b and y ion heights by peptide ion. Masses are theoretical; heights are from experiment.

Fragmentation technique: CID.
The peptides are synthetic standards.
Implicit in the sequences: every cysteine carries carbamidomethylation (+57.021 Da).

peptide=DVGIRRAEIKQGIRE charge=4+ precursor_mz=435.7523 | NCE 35
148.060 (rel. int. 166) y1
209.126 (rel. int. 29) y3^2
215.103 (rel. int. 317) b2
237.637 (rel. int. 90) y4^2
244.145 (rel. int. 9) y6^3
256.821 (rel. int. 9) b7^3
271.158 (rel. int. 27) b5^2
272.124 (rel. int. 54) b3
281.840 (rel. int. 21) y7^3
299.835 (rel. int. 38) b8^3
301.666 (rel. int. 723) y5^2
304.162 (rel. int. 972) y2
324.854 (rel. int. 9) y8^3
337.530 (rel. int. 13) b9^3
349.209 (rel. int. 568) b6^2
365.714 (rel. int. 347) y6^2
380.228 (rel. int. 209) b10^3
384.727 (rel. int. 1329) b7^2
385.208 (rel. int. 1329) b4
417.246 (rel. int. 4836) y3
422.256 (rel. int. 950) y7^2
422.914 (rel. int. 2583) b11^3
449.249 (rel. int. 4145) b8^2
452.600 (rel. int. 56) y11^3
474.267 (rel. int. 7353) y4
505.791 (rel. int. 1847) b9^2
509.302 (rel. int. 2076) y13^3
522.296 (rel. int. 317) y9^2
541.309 (rel. int. 82) b5
542.325 (rel. int. 115) y14^3
569.838 (rel. int. 9999) b10^2
600.346 (rel. int. 17) y10^2
602.326 (rel. int. 2160) y5
633.867 (rel. int. 103) b11^2
662.378 (rel. int. 36) b12^2
678.397 (rel. int. 7) y11^2
697.410 (rel. int. 19) b6
718.920 (rel. int. 31) b13^2
730.421 (rel. int. 55) y6
763.450 (rel. int. 7) y13^2
768.448 (rel. int. 5) b7
843.505 (rel. int. 11) y7
897.490 (rel. int. 2) b8
1010.574 (rel. int. 2) b9

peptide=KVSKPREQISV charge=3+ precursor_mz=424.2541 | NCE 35
118.086 (rel. int. 1) y1
158.105 (rel. int. 10) b3^2
205.118 (rel. int. 2585) y2
222.152 (rel. int. 28) b4^2
228.171 (rel. int. 108) b2
270.679 (rel. int. 37) b5^2
315.203 (rel. int. 98) b3
318.202 (rel. int. 100) y3
366.206 (rel. int. 134) y6^2
413.251 (rel. int. 1687) b7^2
414.732 (rel. int. 781) y7^2
443.298 (rel. int. 133) b4
446.261 (rel. int. 110) y4
477.280 (rel. int. 511) b8^2
478.780 (rel. int. 122) y8^2
522.296 (rel. int. 1789) y9^2
533.822 (rel. int. 5663) b9^2
571.830 (rel. int. 5493) y10^2
575.304 (rel. int. 110) y5
577.338 (rel. int. 9999) b10^2
696.452 (rel. int. 23) b6
731.405 (rel. int. 11) y6
825.494 (rel. int. 30) b7
828.457 (rel. int. 114) y7
953.553 (rel. int. 29) b8
956.552 (rel. int. 12) y8
1043.584 (rel. int. 8) y9

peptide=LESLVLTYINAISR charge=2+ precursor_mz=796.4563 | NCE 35
243.134 (rel. int. 304) b2
262.151 (rel. int. 970) y2
330.166 (rel. int. 449) b3
375.235 (rel. int. 1217) y3
443.250 (rel. int. 376) b4
446.272 (rel. int. 1002) y4
469.259 (rel. int. 97) y8^2
525.801 (rel. int. 275) y9^2
542.318 (rel. int. 2221) b5
560.315 (rel. int. 3847) y5
575.335 (rel. int. 271) y10^2
655.403 (rel. int. 2390) b6
673.399 (rel. int. 6484) y6
675.393 (rel. int. 584) y12^2
739.914 (rel. int. 1305) y13^2
756.450 (rel. int. 1860) b7
836.462 (rel. int. 6850) y7
919.513 (rel. int. 2488) b8
937.510 (rel. int. 7934) y8
1032.598 (rel. int. 1941) b9
1050.594 (rel. int. 9999) y9
1146.641 (rel. int. 826) b10
1149.663 (rel. int. 2219) y10
1217.678 (rel. int. 1100) b11
1262.747 (rel. int. 396) y11
1330.762 (rel. int. 1546) b12
1349.779 (rel. int. 856) y12
1417.794 (rel. int. 877) b13
1478.821 (rel. int. 12) y13

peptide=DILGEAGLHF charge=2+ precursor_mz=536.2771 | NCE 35
166.086 (rel. int. 561) y1
229.118 (rel. int. 4504) b2
272.648 (rel. int. 4) y5^2
303.145 (rel. int. 1174) y2
337.169 (rel. int. 32) y6^2
342.202 (rel. int. 2780) b3
399.224 (rel. int. 773) b4
416.229 (rel. int. 416) y3
422.222 (rel. int. 6371) y8^2
453.738 (rel. int. 2514) b9^2
473.251 (rel. int. 2820) y4
478.764 (rel. int. 284) y9^2
528.266 (rel. int. 822) b5
544.288 (rel. int. 2800) y5
599.304 (rel. int. 1667) b6
656.325 (rel. int. 384) b7
673.330 (rel. int. 1346) y6
730.352 (rel. int. 9999) y7
769.409 (rel. int. 1066) b8
843.436 (rel. int. 9813) y8
906.468 (rel. int. 2420) b9
956.520 (rel. int. 3) y9

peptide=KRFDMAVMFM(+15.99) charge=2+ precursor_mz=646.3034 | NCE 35
285.203 (rel. int. 86) b2
313.122 (rel. int. 2497) y2
339.673 (rel. int. 38) b5^2
424.726 (rel. int. 236) b7^2
432.272 (rel. int. 168) b3
444.162 (rel. int. 1850) y3
490.246 (rel. int. 356) b8^2
543.231 (rel. int. 355) y4
547.299 (rel. int. 1307) b4
563.780 (rel. int. 1965) b9^2
582.256 (rel. int. 352) y9^2
614.268 (rel. int. 9999) y5
678.339 (rel. int. 366) b5
745.308 (rel. int. 1360) y6
749.376 (rel. int. 867) b6
848.445 (rel. int. 3571) b7
860.335 (rel. int. 210) y7
979.485 (rel. int. 3354) b8
1007.404 (rel. int. 80) y8
1126.554 (rel. int. 1905) b9
1163.505 (rel. int. 150) y9

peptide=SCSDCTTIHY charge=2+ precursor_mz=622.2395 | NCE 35
182.081 (rel. int. 61) y1
248.070 (rel. int. 2649) b2
319.140 (rel. int. 1618) y2
335.102 (rel. int. 473) b3
397.679 (rel. int. 131) y6^2
432.224 (rel. int. 928) y3
450.129 (rel. int. 861) b4
455.192 (rel. int. 26) y7^2
498.708 (rel. int. 144) y8^2
531.703 (rel. int. 2539) b9^2
533.272 (rel. int. 1892) y4
578.724 (rel. int. 1209) y9^2
610.160 (rel. int. 357) b5
634.320 (rel. int. 1232) y5
711.207 (rel. int. 465) b6
794.350 (rel. int. 2020) y6
812.255 (rel. int. 163) b7
909.377 (rel. int. 1994) y7
925.339 (rel. int. 427) b8
996.409 (rel. int. 9999) y8
1062.398 (rel. int. 188) b9
1156.440 (rel. int. 2) y9

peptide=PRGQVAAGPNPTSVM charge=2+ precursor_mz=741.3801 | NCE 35
249.127 (rel. int. 258) y2
254.161 (rel. int. 369) b2
311.183 (rel. int. 124) b3
336.159 (rel. int. 159) y3
369.206 (rel. int. 89) b8^2
417.733 (rel. int. 60) b9^2
437.206 (rel. int. 139) y4
439.241 (rel. int. 928) b4
474.754 (rel. int. 589) b10^2
523.281 (rel. int. 727) b11^2
534.259 (rel. int. 4453) y5
538.310 (rel. int. 3908) b5
573.804 (rel. int. 3906) b12^2
609.347 (rel. int. 6376) b6
617.320 (rel. int. 8500) b13^2
648.302 (rel. int. 354) y6
666.855 (rel. int. 7031) b14^2
680.384 (rel. int. 8730) b7
737.405 (rel. int. 196) b8
745.355 (rel. int. 77) y7
802.376 (rel. int. 4716) y8
834.458 (rel. int. 419) b9
873.413 (rel. int. 2812) y9
944.451 (rel. int. 2324) y10
948.501 (rel. int. 9999) b10
1043.519 (rel. int. 392) y11
1045.554 (rel. int. 104) b11
1146.601 (rel. int. 978) b12
1171.578 (rel. int. 76) y12
1228.599 (rel. int. 487) y13
1233.633 (rel. int. 476) b13
1332.702 (rel. int. 79) b14
1384.700 (rel. int. 69) y14

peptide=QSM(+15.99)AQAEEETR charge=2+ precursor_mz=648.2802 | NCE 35
216.098 (rel. int. 173) b2
276.167 (rel. int. 1665) y2
332.151 (rel. int. 36) y5^2
363.133 (rel. int. 229) b3
367.669 (rel. int. 9) y6^2
405.209 (rel. int. 2202) y3
431.699 (rel. int. 33) y7^2
434.170 (rel. int. 922) b4
467.217 (rel. int. 95) y8^2
534.252 (rel. int. 4438) y4
540.735 (rel. int. 1338) y9^2
562.229 (rel. int. 529) b5
584.251 (rel. int. 583) y10^2
633.266 (rel. int. 615) b6
663.294 (rel. int. 4738) y5
734.332 (rel. int. 9999) y6
762.309 (rel. int. 364) b7
862.390 (rel. int. 2710) y7
891.351 (rel. int. 231) b8
933.427 (rel. int. 2318) y8
1020.394 (rel. int. 344) b9
1080.463 (rel. int. 640) y9
1121.442 (rel. int. 224) b10
1167.495 (rel. int. 116) y10

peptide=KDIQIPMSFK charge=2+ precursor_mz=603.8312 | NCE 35
244.129 (rel. int. 2223) b2
294.181 (rel. int. 3537) y2
305.157 (rel. int. 1382) y5^2
348.208 (rel. int. 612) b6^2
357.213 (rel. int. 3383) b3
381.213 (rel. int. 2744) y3
425.728 (rel. int. 1248) y7^2
457.244 (rel. int. 3520) b8^2
482.270 (rel. int. 1517) y8^2
485.272 (rel. int. 1974) b4
512.254 (rel. int. 2881) y4
530.778 (rel. int. 2381) b9^2
539.784 (rel. int. 1597) y9^2
598.356 (rel. int. 2531) b5
609.307 (rel. int. 4851) y5
722.391 (rel. int. 7792) y6
826.449 (rel. int. 2420) b7
850.449 (rel. int. 3650) y7
913.481 (rel. int. 1587) b8
963.533 (rel. int. 4499) y8
1060.550 (rel. int. 4025) b9
1078.560 (rel. int. 9999) y9

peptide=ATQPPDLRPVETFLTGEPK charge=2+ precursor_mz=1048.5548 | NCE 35
373.208 (rel. int. 86) y3
398.203 (rel. int. 113) b4
430.230 (rel. int. 245) y4
495.256 (rel. int. 104) b5
511.264 (rel. int. 36) y9^2
531.277 (rel. int. 341) y5
538.298 (rel. int. 116) b10^2
602.820 (rel. int. 220) b11^2
609.324 (rel. int. 276) y11^2
610.283 (rel. int. 299) b6
644.361 (rel. int. 496) y6
653.344 (rel. int. 315) b12^2
687.375 (rel. int. 286) y12^2
723.367 (rel. int. 130) b7
726.878 (rel. int. 404) b13^2
743.917 (rel. int. 5209) y13^2
783.420 (rel. int. 461) b14^2
791.430 (rel. int. 293) y7
801.430 (rel. int. 339) y14^2
833.944 (rel. int. 484) b15^2
862.454 (rel. int. 757) b16^2
879.468 (rel. int. 859) b8
892.477 (rel. int. 1039) y8
898.483 (rel. int. 6371) y16^2
926.976 (rel. int. 1203) b17^2
962.512 (rel. int. 1632) y17^2
975.502 (rel. int. 884) b18^2
976.521 (rel. int. 304) b9
1021.520 (rel. int. 1405) y9
1075.589 (rel. int. 597) b10
1120.589 (rel. int. 304) y10
1204.632 (rel. int. 867) b11
1217.641 (rel. int. 1787) y11
1305.680 (rel. int. 790) b12
1373.742 (rel. int. 513) y12
1452.748 (rel. int. 831) b13
1486.826 (rel. int. 6000) y13
1565.832 (rel. int. 1631) b14
1601.853 (rel. int. 172) y14
1666.880 (rel. int. 948) b15
1698.906 (rel. int. 272) y15
1723.901 (rel. int. 636) b16
1795.959 (rel. int. 899) y16
1852.944 (rel. int. 9999) b17
1924.017 (rel. int. 19) y17
1949.997 (rel. int. 179) b18